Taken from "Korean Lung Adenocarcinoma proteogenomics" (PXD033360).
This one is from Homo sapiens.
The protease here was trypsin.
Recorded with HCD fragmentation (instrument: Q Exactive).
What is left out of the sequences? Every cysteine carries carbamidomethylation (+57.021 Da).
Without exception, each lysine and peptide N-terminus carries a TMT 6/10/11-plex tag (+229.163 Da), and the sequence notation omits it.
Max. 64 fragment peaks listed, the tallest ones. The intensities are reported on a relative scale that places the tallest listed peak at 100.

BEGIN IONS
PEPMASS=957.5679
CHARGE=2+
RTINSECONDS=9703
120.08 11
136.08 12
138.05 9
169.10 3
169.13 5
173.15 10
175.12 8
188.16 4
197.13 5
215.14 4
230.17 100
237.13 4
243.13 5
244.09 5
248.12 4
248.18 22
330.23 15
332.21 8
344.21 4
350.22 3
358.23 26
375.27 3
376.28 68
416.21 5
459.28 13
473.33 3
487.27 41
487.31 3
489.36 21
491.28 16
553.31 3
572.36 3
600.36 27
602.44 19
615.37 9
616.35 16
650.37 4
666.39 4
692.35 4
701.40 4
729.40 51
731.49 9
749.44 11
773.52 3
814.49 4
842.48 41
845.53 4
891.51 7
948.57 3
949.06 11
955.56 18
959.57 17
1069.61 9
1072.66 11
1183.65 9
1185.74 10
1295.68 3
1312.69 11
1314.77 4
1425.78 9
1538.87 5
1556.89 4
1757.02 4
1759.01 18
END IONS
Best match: QELELLNNELLK (0.99)
Intensity explained: 71%
Bond coverage: 11 of 11
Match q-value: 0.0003
Order not fixed by the main ion series: none
Peaks accounted for:
int EL-CO: 215.14
intact tag: 230.17
int EL: 243.13
int NE: 244.09
a1: 330.23
b1: 358.23
y1: 376.28
a2: 459.28
b2: 487.27
y2: 489.36
a3: 572.36
b3: 600.36
y3: 602.44
a4: 701.40
b4: 729.40
y4: 731.49
a5: 814.49
b5: 842.48
y5: 845.53
p-H2O++: 948.57
p-NH3++: 949.06
b6: 955.56
y6: 959.57
b7: 1069.61
y7: 1072.66
b8: 1183.65
y8: 1185.74
b9-NH3: 1295.68
b9: 1312.69
b10: 1425.78
b11: 1538.87